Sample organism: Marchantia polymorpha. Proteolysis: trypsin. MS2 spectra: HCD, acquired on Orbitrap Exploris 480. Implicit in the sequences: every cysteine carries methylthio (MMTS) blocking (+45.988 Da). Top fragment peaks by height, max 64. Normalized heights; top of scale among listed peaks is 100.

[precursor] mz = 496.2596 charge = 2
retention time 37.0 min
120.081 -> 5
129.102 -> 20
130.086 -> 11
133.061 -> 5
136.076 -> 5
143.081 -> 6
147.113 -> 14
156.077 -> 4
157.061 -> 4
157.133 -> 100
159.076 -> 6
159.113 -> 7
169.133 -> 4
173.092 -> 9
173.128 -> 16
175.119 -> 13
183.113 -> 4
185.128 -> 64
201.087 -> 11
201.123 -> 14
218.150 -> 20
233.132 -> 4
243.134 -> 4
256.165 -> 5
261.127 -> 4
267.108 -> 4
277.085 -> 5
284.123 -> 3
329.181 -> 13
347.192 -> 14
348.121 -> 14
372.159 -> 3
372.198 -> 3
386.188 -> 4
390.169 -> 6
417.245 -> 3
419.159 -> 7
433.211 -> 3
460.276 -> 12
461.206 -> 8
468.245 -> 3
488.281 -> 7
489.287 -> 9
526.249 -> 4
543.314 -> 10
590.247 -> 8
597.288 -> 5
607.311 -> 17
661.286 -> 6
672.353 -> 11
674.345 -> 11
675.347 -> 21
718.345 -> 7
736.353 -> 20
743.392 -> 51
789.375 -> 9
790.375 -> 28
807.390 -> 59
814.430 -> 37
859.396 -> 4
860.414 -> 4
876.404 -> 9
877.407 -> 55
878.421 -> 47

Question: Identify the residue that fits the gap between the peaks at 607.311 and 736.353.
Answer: For a gap of 129.042, the match is glutamate (E), with residue mass 129.043.

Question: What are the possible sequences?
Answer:
1. LAAEM[+15.9949]IEAK (prob. 99%)

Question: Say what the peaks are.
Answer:
m/z 157.133: a(2)
m/z 185.128: b(2)
m/z 807.390: y(7)
m/z 743.392: y(7)-64
m/z 878.421: y(8)
m/z 814.430: y(8)-64
m/z 218.150: y(2)
m/z 129.102: y(1)-18
m/z 736.353: y(6)
m/z 607.311: y(5)
m/z 347.192: y(3)
m/z 348.121: internal-AEM[+15.9949]
m/z 201.123: y(2)-17
m/z 147.113: y(1)
m/z 329.181: y(3)-18
m/z 460.276: y(4)
m/z 672.353: y(6)-64
m/z 201.087: internal-AE
m/z 130.086: y(1)-17
m/z 543.314: y(5)-64
m/z 789.375: y(7)-18
m/z 173.092: internal-AE-28
m/z 461.206: internal-AEM[+15.9949]I
m/z 419.159: internal-AAEM[+15.9949]
m/z 718.345: y(6)-18
m/z 390.169: internal-EM[+15.9949]I
m/z 143.081: internal-AA
m/z 277.085: internal-EM[+15.9949]
m/z 256.165: b(3)
m/z 261.127: internal-M[+15.9949]I
m/z 233.132: internal-M[+15.9949]I-28
m/z 860.414: y(8)-18
m/z 243.134: internal-IE
m/z 372.159: internal-EM[+15.9949]I-18
m/z 468.245: b(5)-64
Likely co-fragmented peptide: ISDGEALER, charge 2, m/z 495.25; its peaks: y(1) 175.119, y(3) 417.245, y(4) 488.281, y(6) 674.345, y(8) 876.404